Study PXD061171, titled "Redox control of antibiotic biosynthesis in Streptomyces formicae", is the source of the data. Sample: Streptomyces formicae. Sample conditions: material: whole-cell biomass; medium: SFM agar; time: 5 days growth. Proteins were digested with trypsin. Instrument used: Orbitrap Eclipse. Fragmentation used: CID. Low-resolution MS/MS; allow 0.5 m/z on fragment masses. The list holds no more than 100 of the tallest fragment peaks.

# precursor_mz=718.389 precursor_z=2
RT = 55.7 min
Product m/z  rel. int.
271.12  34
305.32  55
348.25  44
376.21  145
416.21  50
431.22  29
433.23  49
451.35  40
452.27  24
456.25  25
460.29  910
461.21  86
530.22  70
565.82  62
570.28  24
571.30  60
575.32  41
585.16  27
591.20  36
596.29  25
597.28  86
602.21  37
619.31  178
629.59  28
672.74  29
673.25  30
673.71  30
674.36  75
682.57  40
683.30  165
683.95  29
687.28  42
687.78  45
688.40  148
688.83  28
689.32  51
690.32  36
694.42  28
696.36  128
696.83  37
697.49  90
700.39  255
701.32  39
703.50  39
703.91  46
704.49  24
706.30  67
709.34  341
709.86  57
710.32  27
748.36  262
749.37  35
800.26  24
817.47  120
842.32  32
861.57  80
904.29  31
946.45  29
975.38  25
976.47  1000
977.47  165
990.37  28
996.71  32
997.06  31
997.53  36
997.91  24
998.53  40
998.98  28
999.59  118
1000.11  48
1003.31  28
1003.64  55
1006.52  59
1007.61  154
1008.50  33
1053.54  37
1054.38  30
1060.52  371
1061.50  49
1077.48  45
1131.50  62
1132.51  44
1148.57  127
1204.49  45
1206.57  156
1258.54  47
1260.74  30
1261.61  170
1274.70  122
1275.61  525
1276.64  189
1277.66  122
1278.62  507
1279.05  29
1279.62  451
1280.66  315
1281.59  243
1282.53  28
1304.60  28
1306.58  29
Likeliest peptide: [TMTpro]-AGGEELDTALR
Est. probability: 99%
Next best: none found
Modified residues: a TMTpro tag on the N-terminus | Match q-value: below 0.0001 | Observed mass: 1434.763 Da | Residues the ladder does not order: none
Fragment ions: y2-NH3 (271.12) | a1 (348.25) | b1 (376.21) | b2 (433.23) | y4 (460.29) | y4 M+1 (461.21) | y5 (575.32) | b4 (619.31) | y6 (688.40) | precursor-H2O 2+ (709.34) | b5 (748.36) | b5 M+1 (749.37) | y7 (817.47) | b6 (861.57) | y8 (946.45) | b7 (976.47) | b7 M+1 (977.47) | y10 (1060.52) | y10 M+1 (1061.50) | b8 (1077.48) | b9 (1148.57) | b10 (1261.61)